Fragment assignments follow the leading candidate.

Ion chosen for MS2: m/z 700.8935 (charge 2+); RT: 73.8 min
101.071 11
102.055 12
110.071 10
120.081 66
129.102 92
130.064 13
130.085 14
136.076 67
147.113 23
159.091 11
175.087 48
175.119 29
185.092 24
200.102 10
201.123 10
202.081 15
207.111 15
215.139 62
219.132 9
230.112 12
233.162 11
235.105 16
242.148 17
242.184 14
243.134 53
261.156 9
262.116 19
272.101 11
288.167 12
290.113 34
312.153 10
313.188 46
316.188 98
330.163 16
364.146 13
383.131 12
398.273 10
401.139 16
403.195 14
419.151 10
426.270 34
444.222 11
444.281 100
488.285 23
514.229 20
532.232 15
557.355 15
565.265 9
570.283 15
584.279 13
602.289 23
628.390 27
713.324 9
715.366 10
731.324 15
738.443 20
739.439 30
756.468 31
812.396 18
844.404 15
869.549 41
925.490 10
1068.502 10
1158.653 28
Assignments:
y2	219.132
y3	316.188
y4	444.281
y5	557.355
y6	628.390
y7	756.468
y8	869.549
y10	1158.653
b2	243.134
b3	330.163
b4	532.232
b7	844.404
y2-H2O	201.123
y4-H2O	426.270
y7-H2O	738.443
y7-NH3	739.439
b3-H2O	312.153
b4-H2O	514.229
a2	215.139
PS internal	185.092
QA internal	200.102
LQ internal	242.148
IK internal	242.184
SW[Oxidation]-CO internal	262.116
SW[Oxidation]-H2O internal	272.101
SW[Oxidation] internal	290.113
LQA internal	313.188
SW[Oxidation]L internal	403.195
ESW[Oxidation] internal	419.151
W[Oxidation]LQ internal	444.222
Q immonium	101.071
E immonium	102.055
W immonium	159.091
Possible sequences:
- IESW[Oxidation]LQAIKPSL	90%
Modified residues: oxidation on W4
Error: +0.9 ppm
Intensity explained: 57%
Backbone bonds with an ion: 9 of 11
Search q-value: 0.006
Protein match: Flavodoxin (PBR_2474, D8DZB4)
Location: 153-164
Precursor neutral mass: 1399.772 Da
Order not fixed by the main ion series: I1-E2, S11-L12

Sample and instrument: The analysed material came from Segatella baroniae B14. Sample conditions: strain: B14; material: cells; medium: M2-B. The proteins were cleaved with trypsin. Setup: Q Exactive HF, HCD.